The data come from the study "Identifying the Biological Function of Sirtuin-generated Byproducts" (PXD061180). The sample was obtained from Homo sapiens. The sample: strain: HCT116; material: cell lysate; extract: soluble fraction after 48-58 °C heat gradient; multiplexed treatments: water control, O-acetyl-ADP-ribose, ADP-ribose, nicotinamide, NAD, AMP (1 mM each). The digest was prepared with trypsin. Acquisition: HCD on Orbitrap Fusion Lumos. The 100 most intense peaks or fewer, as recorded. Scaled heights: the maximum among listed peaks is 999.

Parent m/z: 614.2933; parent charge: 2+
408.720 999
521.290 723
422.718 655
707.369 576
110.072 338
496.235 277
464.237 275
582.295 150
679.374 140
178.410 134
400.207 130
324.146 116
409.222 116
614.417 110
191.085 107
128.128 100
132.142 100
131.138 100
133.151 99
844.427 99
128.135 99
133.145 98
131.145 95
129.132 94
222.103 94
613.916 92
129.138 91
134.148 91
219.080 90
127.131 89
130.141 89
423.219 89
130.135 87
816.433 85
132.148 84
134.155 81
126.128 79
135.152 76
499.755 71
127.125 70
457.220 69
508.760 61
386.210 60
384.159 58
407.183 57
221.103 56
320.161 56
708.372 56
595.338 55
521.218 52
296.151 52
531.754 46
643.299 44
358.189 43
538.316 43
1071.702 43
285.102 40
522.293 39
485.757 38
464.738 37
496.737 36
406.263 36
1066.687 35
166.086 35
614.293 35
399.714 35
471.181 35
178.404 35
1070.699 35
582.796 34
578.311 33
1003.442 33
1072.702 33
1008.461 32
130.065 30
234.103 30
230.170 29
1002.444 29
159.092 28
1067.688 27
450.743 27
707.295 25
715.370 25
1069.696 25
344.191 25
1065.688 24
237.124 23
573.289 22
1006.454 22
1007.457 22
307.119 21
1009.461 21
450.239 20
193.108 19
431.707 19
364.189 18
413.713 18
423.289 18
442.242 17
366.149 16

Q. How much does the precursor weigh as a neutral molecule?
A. That works out to 1226.572 Da: (m/z − 1.00728) × 2.

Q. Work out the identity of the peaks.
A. 110.072 = immonium H, 126.128 = tag reporter, 127.125 = tag reporter, 127.131 = tag reporter, 128.128 = tag reporter, 128.135 = tag reporter, 129.132 = tag reporter, 129.138 = tag reporter, 130.135 = tag reporter, 130.141 = tag reporter, 131.138 = tag reporter, 131.145 = tag reporter, 132.142 = tag reporter, 132.148 = tag reporter, 133.145 = tag reporter, 133.151 = tag reporter, 134.148 = tag reporter, 134.155 = tag reporter, 135.152 = tag reporter, 159.092 = immonium W, 166.086 = y1, 191.085 = internal-M[Oxidation]A-CO, 219.080 = internal-M[Oxidation]A, 237.124 = y2, 285.102 = internal-HM[Oxidation], 296.151 = internal-WH-CO, 320.161 = y3-CH4SO, 324.146 = internal-WH, 366.149 = y3-H2O, 384.159 = y3, 406.263 = b1, 413.713 = b4-H2O++, 422.718 = b4++, 423.219 = b4++ isotope, 457.220 = y4-CH4SO, 471.181 = internal-WHM[Oxidation], 496.235 = b5++, 496.737 = b5++ isotope, 521.218 = y4, 521.290 = b2, 522.293 = b2 isotope, 531.754 = b6++, 582.295 = precursor-CH4SO++, 582.796 = precursor-CH4SO++ isotope, 614.293 = precursor++, 643.299 = y5-CH4SO, 679.374 = a3, 707.295 = y5, 707.369 = b3, 708.372 = b3 isotope, 816.433 = a4, 844.427 = b4

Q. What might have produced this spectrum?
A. {"[TMTpro]-TDWHM[Oxidation]AF": "confident"}

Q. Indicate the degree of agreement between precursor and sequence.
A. Theoretical m/z 614.2930; mass error +0.5 ppm.

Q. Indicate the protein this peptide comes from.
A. Protein PRRC1 (PRRC1, Q96M27), residues 410 to 416.

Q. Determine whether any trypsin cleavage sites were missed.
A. None.